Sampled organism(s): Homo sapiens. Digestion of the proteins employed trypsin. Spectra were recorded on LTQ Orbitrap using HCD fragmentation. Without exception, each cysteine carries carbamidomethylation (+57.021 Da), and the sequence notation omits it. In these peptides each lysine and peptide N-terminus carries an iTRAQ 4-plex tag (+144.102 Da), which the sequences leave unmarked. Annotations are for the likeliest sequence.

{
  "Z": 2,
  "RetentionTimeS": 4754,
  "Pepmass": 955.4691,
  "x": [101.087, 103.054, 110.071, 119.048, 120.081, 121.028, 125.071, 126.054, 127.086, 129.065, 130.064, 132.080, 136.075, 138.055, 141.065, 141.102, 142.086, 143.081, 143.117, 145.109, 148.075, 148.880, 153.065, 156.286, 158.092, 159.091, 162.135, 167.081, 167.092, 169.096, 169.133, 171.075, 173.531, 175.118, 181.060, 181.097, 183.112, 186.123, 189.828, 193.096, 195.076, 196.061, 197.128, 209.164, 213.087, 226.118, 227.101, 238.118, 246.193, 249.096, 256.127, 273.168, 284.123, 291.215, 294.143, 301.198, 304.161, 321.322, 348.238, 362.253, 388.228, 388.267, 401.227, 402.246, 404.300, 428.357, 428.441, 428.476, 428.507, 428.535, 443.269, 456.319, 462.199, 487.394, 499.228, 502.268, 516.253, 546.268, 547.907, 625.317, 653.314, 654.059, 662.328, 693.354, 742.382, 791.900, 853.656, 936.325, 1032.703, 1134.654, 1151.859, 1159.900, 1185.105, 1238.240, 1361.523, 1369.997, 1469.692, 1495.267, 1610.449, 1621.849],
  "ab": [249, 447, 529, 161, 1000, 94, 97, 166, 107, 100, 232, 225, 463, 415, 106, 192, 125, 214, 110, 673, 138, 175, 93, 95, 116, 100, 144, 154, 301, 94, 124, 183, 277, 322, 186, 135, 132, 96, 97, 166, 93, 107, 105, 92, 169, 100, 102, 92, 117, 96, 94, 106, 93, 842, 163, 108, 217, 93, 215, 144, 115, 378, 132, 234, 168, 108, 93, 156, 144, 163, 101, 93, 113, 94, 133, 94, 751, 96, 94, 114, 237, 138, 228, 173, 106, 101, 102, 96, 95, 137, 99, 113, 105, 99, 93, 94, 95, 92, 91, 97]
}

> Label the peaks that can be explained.
120.081 (Imm-F); 516.253 (b3); 145.109 (intact tag); 110.071 (Imm-H); 175.118 (y1); 653.314 (b4); 304.161 (y2); 693.354 (y5); 499.228 (b3-NH3); 401.227 (b2); 158.092 (y1-NH3); 625.317 (a4); 273.168 (b1)

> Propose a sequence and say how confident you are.
QQDHFFQAAFLEER (99%)

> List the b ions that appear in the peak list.
b1, b2, b3 and b4.

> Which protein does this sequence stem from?
Pleckstrin (PLEK, P08567), residues 76 to 89.